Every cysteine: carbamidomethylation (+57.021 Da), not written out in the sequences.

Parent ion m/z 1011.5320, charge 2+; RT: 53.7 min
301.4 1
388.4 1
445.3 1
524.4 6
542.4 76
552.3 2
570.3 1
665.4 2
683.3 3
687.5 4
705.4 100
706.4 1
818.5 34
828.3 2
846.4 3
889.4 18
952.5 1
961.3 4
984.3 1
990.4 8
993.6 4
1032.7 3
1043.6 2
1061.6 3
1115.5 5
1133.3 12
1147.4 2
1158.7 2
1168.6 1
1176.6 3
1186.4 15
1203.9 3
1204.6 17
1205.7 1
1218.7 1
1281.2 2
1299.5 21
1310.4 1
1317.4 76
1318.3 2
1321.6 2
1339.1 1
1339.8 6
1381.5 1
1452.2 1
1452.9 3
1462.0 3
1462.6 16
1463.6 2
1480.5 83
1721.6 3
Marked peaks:
| m/z | ion |
|---|---|
| 445.3 | y5 |
| 542.4 | y6 +P |
| 705.4 | y7 +Y |
| 818.5 | y8 +L |
| 889.4 | y9 +A |
| 990.4 | y10 +T |
| 1061.6 | y11 +A |
| 1339.8 | y13 +YD |
| 683.3 | b8 |
| 846.4 | b9 +Y |
| 961.3 | b10 +D |
| 1032.7 | b11 +A |
| 1133.3 | b12 +T |
| 1204.6 | b13 +A |
| 1317.4 | b14 +L |
| 1480.5 | b15 +Y |
| 524.4 | y6-H2O |
| 687.5 | y7-H2O |
| 665.4 | b8-H2O |
| 1115.5 | b12-H2O |
| 1186.4 | b13-H2O |
| 1299.5 | b14-H2O |
| 1462.6 | b15-H2O |
| 706.4 | y7 isotope |
| 1205.7 | b13 isotope |
| 1318.3 | b14 isotope |
| 1463.6 | b15-H2O isotope |
First choice: ATGAVAVLYDATALYPGSGPK
Conf.: very strong
Mass error: +1.2 ppm | Explained intensity: 92% | Backbone bonds with an ion: 9 of 20 | Residues the ladder does not order: A1-L8, G17-K21

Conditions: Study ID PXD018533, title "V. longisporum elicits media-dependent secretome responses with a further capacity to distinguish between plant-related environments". The sample material stems from Verticillium longisporum. Sample details: strain: Vl43; material: culture supernatant (exoproteome); medium: simulated xylem medium; time: 4 days in test medium after 4 days pre-culture. Enzymatic digestion was performed using trypsin. Mass spectrometer: LTQ Orbitrap Velos. Fragmentation method: CID. MS2 resolution: low (0.5 m/z tolerance).